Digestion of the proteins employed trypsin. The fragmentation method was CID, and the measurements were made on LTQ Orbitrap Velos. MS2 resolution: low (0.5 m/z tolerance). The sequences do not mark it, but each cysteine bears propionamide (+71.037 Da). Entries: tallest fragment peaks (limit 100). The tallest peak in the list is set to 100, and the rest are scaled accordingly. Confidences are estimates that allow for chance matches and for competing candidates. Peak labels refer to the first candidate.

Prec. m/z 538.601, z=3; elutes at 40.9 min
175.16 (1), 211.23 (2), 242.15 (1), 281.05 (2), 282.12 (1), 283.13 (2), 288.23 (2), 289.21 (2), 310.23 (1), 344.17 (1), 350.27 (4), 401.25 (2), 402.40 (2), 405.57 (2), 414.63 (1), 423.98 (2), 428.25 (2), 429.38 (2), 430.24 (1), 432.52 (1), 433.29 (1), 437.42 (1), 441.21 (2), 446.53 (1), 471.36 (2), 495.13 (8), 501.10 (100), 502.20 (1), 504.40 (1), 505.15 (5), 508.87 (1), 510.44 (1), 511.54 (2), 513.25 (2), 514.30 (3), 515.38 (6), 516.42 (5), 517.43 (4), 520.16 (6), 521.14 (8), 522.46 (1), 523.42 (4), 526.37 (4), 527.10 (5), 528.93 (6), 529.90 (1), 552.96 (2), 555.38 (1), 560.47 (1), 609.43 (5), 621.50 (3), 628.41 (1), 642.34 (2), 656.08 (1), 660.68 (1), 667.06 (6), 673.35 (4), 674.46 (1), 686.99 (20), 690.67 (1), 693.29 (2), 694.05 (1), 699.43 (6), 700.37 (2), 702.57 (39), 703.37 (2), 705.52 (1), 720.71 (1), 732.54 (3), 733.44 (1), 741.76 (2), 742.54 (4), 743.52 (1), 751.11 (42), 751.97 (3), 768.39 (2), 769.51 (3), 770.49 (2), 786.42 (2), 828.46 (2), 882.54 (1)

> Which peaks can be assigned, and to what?
b2 at 211.23, y6²⁺ at 350.27, y13-H2O³⁺ at 495.13, y13³⁺ at 501.10, b10-H2O²⁺ at 521.14, y9²⁺ at 552.96, y10²⁺ at 609.43, y11²⁺ at 667.06, b6 at 673.35, b6 isotope at 674.46, y6 at 699.43, y6 isotope at 700.37, y12²⁺ at 702.57, y13²⁺ at 751.11

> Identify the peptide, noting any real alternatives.
LPADLYLEGSDQHR
Estimated confidence: firm

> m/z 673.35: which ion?
The signal at m/z 673.35 is annotated b6: the first 6 residues (LPADLY), charge 1+.